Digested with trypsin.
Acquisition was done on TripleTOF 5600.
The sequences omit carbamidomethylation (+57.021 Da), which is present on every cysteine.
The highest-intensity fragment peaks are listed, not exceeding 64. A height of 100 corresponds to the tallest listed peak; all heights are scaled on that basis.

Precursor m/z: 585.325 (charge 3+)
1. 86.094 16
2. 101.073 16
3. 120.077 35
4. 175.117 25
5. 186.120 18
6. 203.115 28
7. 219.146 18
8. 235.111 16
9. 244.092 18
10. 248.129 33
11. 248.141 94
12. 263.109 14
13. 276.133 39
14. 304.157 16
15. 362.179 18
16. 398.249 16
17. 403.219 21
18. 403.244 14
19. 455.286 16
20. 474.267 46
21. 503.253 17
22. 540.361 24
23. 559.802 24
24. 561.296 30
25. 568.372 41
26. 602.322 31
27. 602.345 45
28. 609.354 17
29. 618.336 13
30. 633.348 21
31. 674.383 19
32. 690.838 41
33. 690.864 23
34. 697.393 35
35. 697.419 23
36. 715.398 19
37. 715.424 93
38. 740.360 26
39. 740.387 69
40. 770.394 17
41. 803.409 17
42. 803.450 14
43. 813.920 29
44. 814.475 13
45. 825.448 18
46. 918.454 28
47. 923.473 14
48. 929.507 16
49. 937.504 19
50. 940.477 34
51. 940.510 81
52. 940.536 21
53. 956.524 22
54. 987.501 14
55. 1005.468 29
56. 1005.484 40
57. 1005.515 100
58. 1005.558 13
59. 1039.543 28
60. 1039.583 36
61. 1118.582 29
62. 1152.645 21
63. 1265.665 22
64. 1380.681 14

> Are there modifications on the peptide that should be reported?
No, none to report.

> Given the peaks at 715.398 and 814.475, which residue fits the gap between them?
Spacing 99.077 -> valine (V), residue mass 99.068.

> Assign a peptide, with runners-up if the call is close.
  RLQGLEQDVLQAIDR | 99%

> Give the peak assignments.
175.117  y1
403.219  y3
474.267  y4
602.322  y5
715.398  y6
814.475  y7
929.507  y8
398.249  b3
697.393  b6
825.448  b7
940.477  b8
1039.543  b9
1152.645  b10
86.094  L/I immonium

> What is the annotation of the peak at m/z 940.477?
The m/z 940.477 peak is b8, meaning the first 8 residues (RLQGLEQD), charge 1+.

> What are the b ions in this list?
b3, b6, b7, b8, b9 and b10.

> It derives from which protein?
NCK-interacting protein with SH3 domain (NCKIPSD, Q9NZQ3), residues 55 to 69.

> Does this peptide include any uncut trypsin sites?
Uncut after R1; total 1.